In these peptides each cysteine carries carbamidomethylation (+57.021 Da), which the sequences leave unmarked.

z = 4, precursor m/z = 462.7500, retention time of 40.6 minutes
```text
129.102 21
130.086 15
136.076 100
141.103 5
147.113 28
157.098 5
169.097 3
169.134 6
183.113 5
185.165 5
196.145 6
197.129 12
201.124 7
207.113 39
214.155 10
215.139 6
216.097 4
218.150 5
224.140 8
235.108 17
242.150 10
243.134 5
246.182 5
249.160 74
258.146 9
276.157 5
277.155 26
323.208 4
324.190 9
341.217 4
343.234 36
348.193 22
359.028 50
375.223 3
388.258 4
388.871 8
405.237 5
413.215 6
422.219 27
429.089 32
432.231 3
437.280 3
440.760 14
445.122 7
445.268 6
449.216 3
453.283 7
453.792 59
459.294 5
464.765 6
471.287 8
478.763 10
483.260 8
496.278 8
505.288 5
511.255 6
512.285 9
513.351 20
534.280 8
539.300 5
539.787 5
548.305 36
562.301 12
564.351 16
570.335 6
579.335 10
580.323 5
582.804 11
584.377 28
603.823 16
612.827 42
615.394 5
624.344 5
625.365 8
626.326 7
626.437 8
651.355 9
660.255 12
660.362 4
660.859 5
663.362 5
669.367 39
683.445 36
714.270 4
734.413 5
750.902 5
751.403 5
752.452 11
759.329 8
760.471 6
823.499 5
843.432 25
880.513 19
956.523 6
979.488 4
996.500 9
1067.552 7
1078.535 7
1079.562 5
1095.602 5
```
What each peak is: 147.113 y1+ +K, 218.150 y2+ +A, 388.258 y4+ +GL, 459.294 y5+ +A, 615.394 y6+ +R, 752.452 y7+ +H, 880.513 y9+ +GA, 440.760 y9++, 1095.602 y11+ +SQ, 548.305 y11++, 612.827 y12++ +E, 669.367 y13++ +I, 750.902 y14++ +Y, 277.155 b2+ +YI, 348.193 b3+ +A, 511.255 b4+ +Y, 624.344 b5+ +I, 129.102 y1-H2O+, 130.086 y1-NH3+, 201.124 y2-NH3+, 496.278 y10-NH3++, 539.300 y11-H2O++, 539.787 y11-NH3++, 603.823 y12-H2O++, 660.362 y13-H2O++, 660.859 y13-NH3++, 249.160 a2+, 483.260 a4+, 207.113 internal AY-CO, 215.139 internal IE-CO, 216.097 internal SQ, 235.108 internal AY, 242.150 internal AGL, 243.134 internal IE, 136.076 imm(Y), 751.403 y14++ isotope
Rank 1: YIAYIESQGAHRAGLAK
Match confidence: 0.99
Formula: C83H130N24O24
Monoisotopic mass: 1846.9690 Da
Share of listed intensity explained: 48%
Protein match: Lysine-specific demethylase 4A (KDM4A, O75164)
Order not fixed by the main ion series: Y1-I2, S7-Q8, G9-A10, G14-L15

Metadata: The sample originates from Homo sapiens. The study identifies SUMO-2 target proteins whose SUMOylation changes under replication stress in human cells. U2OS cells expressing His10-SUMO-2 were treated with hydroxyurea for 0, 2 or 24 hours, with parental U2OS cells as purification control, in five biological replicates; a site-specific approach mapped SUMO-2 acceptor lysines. Sample conditions: strain: U2OS; treatment: hydroxyurea; time: 24 h; extract: His10-SUMO-2 conjugate purification (denaturing). Proteins were digested with trypsin. For these spectra the fragmentation method was HCD.